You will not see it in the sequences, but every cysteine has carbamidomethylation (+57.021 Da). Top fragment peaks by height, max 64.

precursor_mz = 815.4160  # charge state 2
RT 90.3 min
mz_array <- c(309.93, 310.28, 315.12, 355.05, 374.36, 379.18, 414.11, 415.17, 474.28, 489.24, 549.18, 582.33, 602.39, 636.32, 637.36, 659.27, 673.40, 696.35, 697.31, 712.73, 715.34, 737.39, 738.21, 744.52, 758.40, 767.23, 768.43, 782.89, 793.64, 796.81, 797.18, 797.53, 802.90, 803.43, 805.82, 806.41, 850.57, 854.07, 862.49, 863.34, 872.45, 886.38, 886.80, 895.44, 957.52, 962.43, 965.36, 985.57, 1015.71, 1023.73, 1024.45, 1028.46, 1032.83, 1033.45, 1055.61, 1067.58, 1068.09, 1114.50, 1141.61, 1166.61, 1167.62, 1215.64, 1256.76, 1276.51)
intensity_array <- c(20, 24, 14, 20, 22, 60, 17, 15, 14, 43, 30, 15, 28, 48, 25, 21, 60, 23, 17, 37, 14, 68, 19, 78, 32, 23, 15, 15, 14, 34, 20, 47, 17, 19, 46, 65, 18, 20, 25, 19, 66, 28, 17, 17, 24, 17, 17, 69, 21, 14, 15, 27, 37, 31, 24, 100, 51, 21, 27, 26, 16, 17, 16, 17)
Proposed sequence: VADETELQAALDAGVK
Confidence in the match: confident
Close rivals: none
PTMs: none; Formula: C69H116N18O27; Calculated monoisotopic mass: 1628.8257 Da; Error: -5.1 ppm; Species: Prymnesium parvum; Precursor neutral mass: 1628.817 Da
Marked peaks: y4 = 374.36; b4 = 415.17; y5 = 489.24; y6 = 602.39; y7 = 673.40; y8 = 744.52; b7 = 758.40; p-H2O++ = 806.41; y9 = 872.45; b8 = 886.38; b9 = 957.52; y10 = 985.57; b10 = 1028.46; y11 = 1114.50; b11 = 1141.61; y12 = 1215.64; b12 = 1256.76

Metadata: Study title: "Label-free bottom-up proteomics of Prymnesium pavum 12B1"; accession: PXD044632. The sample derives from Prymnesium parvum. Experimental condition: strain: 12B1; material: lyophilized cell pellet; extract: tryptic peptides (urea/SDS lysate). Proteolysis: trypsin. Recorded with CID fragmentation (instrument: Orbitrap Fusion). MS2 resolution: low (0.5 m/z tolerance).